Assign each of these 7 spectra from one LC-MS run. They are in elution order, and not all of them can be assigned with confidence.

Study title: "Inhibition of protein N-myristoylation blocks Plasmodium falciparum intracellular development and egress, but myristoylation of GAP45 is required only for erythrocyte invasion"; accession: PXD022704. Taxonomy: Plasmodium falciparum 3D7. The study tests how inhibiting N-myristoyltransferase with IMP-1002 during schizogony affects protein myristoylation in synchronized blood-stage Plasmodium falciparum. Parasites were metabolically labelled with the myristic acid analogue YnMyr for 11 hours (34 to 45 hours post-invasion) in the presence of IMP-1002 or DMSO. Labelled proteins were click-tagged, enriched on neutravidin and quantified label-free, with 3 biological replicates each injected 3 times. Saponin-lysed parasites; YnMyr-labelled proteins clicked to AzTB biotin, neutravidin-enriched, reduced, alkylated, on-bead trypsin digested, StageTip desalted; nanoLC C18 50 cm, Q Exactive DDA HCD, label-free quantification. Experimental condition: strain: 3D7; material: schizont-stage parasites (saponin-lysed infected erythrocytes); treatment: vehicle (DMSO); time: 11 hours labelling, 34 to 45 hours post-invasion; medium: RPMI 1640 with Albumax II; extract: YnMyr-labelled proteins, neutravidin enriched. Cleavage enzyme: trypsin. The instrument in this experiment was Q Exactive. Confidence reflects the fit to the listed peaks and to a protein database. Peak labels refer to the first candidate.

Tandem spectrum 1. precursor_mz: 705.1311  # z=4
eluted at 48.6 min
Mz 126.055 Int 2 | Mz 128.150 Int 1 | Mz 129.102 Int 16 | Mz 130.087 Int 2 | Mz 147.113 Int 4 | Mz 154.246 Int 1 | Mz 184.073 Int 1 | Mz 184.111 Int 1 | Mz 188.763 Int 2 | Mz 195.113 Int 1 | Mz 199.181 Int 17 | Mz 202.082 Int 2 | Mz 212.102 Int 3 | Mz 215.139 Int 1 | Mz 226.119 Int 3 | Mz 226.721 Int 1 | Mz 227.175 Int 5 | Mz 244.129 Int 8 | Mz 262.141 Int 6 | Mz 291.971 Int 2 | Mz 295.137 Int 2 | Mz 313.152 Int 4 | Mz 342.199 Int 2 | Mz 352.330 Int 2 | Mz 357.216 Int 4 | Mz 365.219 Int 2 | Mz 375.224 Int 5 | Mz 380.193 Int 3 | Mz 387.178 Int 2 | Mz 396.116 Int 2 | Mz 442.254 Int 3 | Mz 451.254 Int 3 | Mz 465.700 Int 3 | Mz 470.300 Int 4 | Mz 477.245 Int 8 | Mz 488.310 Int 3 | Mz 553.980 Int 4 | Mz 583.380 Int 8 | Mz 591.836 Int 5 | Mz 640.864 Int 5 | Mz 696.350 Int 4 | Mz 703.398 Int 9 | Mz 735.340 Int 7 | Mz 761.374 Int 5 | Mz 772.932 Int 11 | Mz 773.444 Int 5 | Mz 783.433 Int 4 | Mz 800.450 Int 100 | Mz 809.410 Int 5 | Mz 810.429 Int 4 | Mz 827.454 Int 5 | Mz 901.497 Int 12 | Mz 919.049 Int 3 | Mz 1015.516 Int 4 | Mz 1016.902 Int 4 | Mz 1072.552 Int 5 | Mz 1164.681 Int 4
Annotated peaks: 129.102 y1-H2O | 130.087 y1-NH3 | 147.113 y1 | 184.073 int NS-H2O | 195.113 int PP | 199.181 a2 | 202.082 int NS | 212.102 int NP | 215.139 int TL | 227.175 b2 | 244.129 y2-H2O | 262.141 y2 | 295.137 int NTP-H2O | 313.152 int NTP | 342.199 b3 | 357.216 y3-H2O | 375.224 y3 | 380.193 int PPAN | 442.254 y8-H2O²⁺ | 451.254 y8²⁺ | 470.300 b4 | 477.245 int PPPAN | 488.310 y4 | 583.380 b5 | 591.836 b10²⁺ | 703.398 y6 | 761.374 y15-NH3²⁺ | 772.932 b14²⁺ | 783.433 y7-NH3 | 800.450 y7 | 809.410 y16-H2O²⁺ | 810.429 b7-NH3 | 827.454 b7 | 901.497 y8 | 1072.552 y10 | 1164.681 b10-H2O
Best hit: LLDKIN[Deamidated]EIKNPPPANSGNTPNTLLDK - 85% / LLDKINEIKN[Deamidated]PPPANSGNTPNTLLDK - 10%
Mods: deamidation on N6
Chemical formula: C123H205N33O42
Share of listed intensity explained: 82%
Source protein: Merozoite surface protein 1 (MSP1, Q8I0U8)
Residues: 333-358
Order taken from the database: N6-E7, I8-N10, P11-A14, N15-S16, G17-N18, N21-T22

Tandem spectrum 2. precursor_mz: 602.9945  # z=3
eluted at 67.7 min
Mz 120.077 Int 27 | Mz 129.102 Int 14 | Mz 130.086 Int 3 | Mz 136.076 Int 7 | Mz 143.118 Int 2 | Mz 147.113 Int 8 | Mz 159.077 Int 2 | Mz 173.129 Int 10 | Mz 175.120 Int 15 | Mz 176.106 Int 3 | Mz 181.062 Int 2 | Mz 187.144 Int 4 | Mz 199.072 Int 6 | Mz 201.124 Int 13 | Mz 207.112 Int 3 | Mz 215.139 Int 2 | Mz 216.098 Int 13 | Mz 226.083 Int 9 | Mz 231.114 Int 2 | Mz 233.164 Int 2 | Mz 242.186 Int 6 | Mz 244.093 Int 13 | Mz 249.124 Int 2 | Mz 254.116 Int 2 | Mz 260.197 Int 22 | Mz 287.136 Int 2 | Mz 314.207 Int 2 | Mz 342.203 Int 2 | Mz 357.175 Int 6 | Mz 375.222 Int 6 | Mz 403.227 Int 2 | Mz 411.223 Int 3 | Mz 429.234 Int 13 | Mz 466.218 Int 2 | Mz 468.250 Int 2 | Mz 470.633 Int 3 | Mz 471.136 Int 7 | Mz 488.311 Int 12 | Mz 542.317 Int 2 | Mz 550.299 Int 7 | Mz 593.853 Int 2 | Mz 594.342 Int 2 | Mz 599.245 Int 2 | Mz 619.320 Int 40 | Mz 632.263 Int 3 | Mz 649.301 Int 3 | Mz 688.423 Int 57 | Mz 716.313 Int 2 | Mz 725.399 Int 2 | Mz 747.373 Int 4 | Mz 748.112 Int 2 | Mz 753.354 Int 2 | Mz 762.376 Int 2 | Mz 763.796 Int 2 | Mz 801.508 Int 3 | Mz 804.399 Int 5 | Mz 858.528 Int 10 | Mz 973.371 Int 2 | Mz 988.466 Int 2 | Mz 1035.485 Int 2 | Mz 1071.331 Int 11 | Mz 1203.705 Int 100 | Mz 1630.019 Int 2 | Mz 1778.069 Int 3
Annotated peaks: 129.102 y1-H2O | 130.086 y1-NH3 | 147.113 y1 | 216.098 a2 | 226.083 b2-H2O | 242.186 y2-H2O | 244.093 b2 | 260.197 y2 | 314.207 int ISL | 342.203 int LLD | 357.175 b3 | 375.222 y3 | 429.234 int SLLD | 468.250 b4-NH3 | 488.311 y4 | 688.423 y6 | 725.399 y13²⁺ | 747.373 b6 | 801.508 y7 | 858.528 y8
Best hit: NEIKFDNSGISLLDIK selected as M+1 - 99%
Mods: none
Chemical formula: C80H132N20O27
Share of listed intensity explained: 39%
Source protein: Voltage-dependent anion-selective channel protein, putative (PF3D7_1432100, Q8ILE3)
Residues: 64-79
Order taken from the database: N1-E2, K4-D6, N7-S8, S11-L12

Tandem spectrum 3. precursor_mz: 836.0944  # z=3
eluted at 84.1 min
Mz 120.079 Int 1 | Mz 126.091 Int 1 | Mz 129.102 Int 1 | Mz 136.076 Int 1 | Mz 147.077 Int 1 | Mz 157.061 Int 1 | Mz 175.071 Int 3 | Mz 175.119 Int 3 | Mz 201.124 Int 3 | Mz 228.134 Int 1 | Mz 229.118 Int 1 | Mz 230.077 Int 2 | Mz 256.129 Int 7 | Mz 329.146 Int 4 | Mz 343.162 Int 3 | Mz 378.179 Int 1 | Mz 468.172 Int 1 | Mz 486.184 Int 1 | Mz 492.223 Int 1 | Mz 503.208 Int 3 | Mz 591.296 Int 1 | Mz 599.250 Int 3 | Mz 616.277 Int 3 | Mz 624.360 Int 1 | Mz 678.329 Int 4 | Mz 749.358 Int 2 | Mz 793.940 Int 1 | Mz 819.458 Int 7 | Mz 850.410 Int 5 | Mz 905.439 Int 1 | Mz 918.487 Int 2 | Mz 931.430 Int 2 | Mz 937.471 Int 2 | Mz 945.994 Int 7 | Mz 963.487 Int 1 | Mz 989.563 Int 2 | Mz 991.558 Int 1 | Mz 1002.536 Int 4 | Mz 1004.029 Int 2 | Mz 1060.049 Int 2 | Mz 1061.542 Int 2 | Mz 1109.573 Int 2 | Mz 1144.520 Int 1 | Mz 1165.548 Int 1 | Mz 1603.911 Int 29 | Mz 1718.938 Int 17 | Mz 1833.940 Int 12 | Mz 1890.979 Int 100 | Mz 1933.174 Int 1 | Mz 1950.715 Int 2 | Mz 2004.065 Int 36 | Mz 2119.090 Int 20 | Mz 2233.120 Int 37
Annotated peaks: none
Best hit: unidentified

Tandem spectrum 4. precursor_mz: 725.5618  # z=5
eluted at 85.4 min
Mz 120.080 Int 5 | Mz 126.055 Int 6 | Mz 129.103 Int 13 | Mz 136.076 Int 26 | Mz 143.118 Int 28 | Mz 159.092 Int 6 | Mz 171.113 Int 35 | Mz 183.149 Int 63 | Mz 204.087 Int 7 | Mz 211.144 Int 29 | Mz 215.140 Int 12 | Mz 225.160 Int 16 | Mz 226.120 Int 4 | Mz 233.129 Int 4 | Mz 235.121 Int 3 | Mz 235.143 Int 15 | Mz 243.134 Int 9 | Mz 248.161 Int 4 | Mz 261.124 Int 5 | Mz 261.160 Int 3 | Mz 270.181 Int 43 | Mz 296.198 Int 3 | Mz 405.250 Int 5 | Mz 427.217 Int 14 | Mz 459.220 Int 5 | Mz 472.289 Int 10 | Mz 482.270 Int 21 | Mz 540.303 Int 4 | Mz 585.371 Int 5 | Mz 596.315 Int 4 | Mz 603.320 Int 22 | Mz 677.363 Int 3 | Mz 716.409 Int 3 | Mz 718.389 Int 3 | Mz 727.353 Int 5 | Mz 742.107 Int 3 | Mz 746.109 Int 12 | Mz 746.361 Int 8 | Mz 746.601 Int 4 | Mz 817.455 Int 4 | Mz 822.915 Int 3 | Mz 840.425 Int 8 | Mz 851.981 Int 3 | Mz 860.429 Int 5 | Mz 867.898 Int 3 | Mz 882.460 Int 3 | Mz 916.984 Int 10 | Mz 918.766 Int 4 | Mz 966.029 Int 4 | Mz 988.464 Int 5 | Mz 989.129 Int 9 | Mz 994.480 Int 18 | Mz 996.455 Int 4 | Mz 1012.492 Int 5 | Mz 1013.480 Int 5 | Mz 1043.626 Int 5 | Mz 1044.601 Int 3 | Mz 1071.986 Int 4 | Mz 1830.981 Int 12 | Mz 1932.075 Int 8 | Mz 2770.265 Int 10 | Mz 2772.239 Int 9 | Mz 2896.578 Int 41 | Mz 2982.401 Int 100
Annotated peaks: 129.103 y1-H2O | 136.076 imm. Y | 143.118 a2 | 171.113 b2 | 233.129 y4-NH3²⁺ | 248.161 y2 | 270.181 b3 | 427.217 int PLTD | 482.270 y4 | 540.303 int PLTDI | 596.315 y5 | 677.363 int PLTDIH | 727.353 y6 | 817.455 b15²⁺ | 840.425 y7 | 994.480 y27³⁺ | 1012.492 y9
Best hit: GIVYPLPLTDIHNSLAADNDKNSYGDLMNPHTK - 90%
Mods: none
Chemical formula: C159H247N43O52S
Share of listed intensity explained: 32%
Source protein: Merozoite surface protein 1 (MSP1, Q8I0U8)
Residues: 424-456
Termini: one end was not made by the enzyme
Order taken from the database: G1-I2, Y4-L6, P7-L15, A16-Y24, G25-D26, P30-H31, T32-K33

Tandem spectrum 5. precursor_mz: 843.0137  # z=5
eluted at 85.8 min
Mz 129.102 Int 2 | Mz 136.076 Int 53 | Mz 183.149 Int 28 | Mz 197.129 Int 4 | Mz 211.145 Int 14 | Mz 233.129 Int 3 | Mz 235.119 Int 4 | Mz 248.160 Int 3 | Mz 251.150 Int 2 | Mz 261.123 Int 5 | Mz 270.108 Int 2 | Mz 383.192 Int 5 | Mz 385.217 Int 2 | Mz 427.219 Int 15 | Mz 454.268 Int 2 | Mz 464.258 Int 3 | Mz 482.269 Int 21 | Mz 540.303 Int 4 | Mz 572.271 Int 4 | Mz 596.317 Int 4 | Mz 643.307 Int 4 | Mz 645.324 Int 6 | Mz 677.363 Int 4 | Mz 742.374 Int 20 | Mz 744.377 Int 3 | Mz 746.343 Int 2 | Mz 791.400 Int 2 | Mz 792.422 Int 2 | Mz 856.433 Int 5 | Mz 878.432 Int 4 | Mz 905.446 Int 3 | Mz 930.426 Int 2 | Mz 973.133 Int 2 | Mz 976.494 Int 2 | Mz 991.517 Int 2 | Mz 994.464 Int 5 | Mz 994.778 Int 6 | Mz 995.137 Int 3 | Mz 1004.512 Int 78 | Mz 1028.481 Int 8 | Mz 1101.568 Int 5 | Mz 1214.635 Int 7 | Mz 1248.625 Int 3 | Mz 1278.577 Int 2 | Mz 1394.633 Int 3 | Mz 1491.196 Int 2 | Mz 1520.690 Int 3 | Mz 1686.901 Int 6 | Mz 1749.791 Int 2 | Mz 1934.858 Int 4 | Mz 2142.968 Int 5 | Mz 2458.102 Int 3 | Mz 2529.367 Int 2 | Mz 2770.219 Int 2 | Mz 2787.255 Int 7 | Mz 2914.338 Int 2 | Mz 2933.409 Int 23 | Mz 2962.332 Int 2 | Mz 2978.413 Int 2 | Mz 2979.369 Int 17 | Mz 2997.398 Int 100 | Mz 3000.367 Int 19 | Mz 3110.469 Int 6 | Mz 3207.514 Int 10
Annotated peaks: 129.102 y1-H2O | 136.076 imm. Y | 183.149 int PL-CO | 197.129 b2 | 211.145 int PL | 233.129 y4-NH3²⁺ | 235.119 int PH | 248.160 y2 | 251.150 int IH | 261.123 int PY | 270.108 int PN[Deamidated]G | 383.192 int PN[Deamidated]GI | 385.217 y3 | 427.219 int PLTD | 464.258 y4-H2O | 482.269 y4 | 540.303 int PLTDI | 572.271 b5 | 596.317 y5 | 643.307 int PYPN[Deamidated]GI | 645.324 int PN[Deamidated]GIVY | 677.363 int PLTDIH | 742.374 b7 | 856.433 y7 | 1004.512 b9 | 1028.481 y9 | 1101.568 b10 | 1214.635 b11 | 1278.577 y11 | 1520.690 y13 | 1749.791 y15 | 2458.102 y22 | 2770.219 y25-NH3 | 2787.255 y25 | 2933.409 y27-CH4SO | 2979.369 y27-H2O | 2997.398 y27 | 3110.469 y28 | 3207.514 y29
Best hit: VPYPN[Deamidated]GIVYPLPLTDIHNSLAADNDKNSYGDLM[Oxidation]NPHTK - 85%
Mods: deamidation on N5 and oxidation on M33
Chemical formula: C187H284N48O61S
Share of listed intensity explained: 85%
Source protein: Merozoite surface protein 1 (MSP1, Q8I0U8)
Residues: 419-456
Order taken from the database: V1-P2, Y3-N5, G6-I7, V8-Y9, P12-L13, T14-I16, H17-D23, N24-D25, K26-N27, S28-Y29, G30-D31, L32-M33, T37-K38

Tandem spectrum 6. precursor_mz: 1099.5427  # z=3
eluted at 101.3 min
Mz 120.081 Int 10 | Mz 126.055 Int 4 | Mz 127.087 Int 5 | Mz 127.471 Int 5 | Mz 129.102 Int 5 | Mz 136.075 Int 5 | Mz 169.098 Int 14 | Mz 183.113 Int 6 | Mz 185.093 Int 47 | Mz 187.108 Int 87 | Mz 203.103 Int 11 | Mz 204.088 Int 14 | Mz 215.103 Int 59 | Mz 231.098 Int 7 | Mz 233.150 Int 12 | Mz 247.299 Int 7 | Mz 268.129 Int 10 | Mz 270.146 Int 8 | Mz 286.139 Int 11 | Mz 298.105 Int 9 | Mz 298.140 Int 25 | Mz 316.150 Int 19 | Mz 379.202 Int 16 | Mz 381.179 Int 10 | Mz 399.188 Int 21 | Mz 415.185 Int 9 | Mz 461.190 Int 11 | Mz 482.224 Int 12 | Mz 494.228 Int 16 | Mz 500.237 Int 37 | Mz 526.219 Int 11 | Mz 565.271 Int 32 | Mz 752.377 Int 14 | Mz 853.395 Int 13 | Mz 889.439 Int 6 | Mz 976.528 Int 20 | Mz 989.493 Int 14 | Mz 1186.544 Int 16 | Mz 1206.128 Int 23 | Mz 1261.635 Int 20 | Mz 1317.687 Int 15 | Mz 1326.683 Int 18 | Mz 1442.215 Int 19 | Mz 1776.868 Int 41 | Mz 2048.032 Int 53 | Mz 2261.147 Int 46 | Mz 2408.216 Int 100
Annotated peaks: 120.081 imm. F | 129.102 y1-H2O | 185.093 int TT-H2O | 187.108 a2 | 203.103 int TT | 215.103 b2 | 231.098 int TE | 298.140 b3-H2O | 316.150 b3 | 379.202 y3 | 399.188 b4-H2O | 461.190 int TTEE | 494.228 y4 | 500.237 b5-H2O | 565.271 y5 | 1776.868 y17 | 2048.032 y20 | 2261.147 y22 | 2408.216 y23
Best hit: DVTTTEEIFNVASISAN[Deamidated]GDKNIGQLIADTMK - 60% / DVTTTEEIFNVASISANGDKN[Deamidated]IGQLIADTMK - 20%

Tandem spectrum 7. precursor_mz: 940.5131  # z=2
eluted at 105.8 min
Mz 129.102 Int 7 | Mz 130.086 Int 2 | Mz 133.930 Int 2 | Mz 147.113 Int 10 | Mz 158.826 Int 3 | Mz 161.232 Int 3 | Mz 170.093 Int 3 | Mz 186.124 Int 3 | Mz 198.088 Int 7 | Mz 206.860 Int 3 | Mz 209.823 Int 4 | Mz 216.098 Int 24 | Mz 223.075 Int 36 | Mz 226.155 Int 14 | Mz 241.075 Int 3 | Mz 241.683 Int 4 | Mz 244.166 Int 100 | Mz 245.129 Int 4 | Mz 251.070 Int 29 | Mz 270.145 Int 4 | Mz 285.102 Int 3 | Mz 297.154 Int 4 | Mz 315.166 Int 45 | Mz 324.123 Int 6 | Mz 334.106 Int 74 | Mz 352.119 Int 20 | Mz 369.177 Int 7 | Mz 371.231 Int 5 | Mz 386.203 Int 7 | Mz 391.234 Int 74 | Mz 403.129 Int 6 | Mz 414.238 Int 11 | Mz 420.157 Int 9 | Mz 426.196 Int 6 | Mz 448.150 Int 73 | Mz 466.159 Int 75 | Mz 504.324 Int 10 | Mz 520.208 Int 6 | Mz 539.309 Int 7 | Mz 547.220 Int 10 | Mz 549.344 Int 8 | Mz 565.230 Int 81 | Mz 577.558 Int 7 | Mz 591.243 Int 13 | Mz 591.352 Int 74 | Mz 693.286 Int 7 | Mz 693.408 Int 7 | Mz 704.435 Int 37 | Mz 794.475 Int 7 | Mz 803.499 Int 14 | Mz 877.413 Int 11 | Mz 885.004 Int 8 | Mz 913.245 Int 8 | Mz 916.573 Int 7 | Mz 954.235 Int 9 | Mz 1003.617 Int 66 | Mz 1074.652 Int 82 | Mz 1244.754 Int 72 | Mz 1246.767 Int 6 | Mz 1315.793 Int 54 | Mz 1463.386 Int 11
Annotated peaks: 129.102 y1-H2O | 130.086 y1-NH3 | 147.113 y1 | 198.088 int TN-H2O | 216.098 int TN | 223.075 a2 | 226.155 y2-H2O | 244.166 y2 | 245.129 int FP | 251.070 b2 | 297.154 int VTN-H2O | 315.166 int VTN | 324.123 a3 | 334.106 b3-H2O | 352.119 b3 | 371.231 int ASLV | 386.203 int TNVA | 391.234 y3 | 414.238 int VTNV | 448.150 b4-H2O | 466.159 b4 | 504.324 y4 | 547.220 b5-H2O | 565.230 b5 | 591.352 y5 | 693.286 b7 | 704.435 y6 | 803.499 y7 | 877.413 b9 | 916.573 y8 | 1003.617 y9 | 1074.652 y10 | 1244.754 y12 | 1315.793 y13
Best hit: C[Trioxidation]VTNVAGLASLVISLFPK - 85%
Mods: trioxidation on C1
Chemical formula: C84H142N20O26S
Share of listed intensity explained: 88%
Source protein: TMEM205-like domain-containing protein (PF3D7_1237700, Q8I546)
Residues: 10-27
Order taken from the database: C1-V2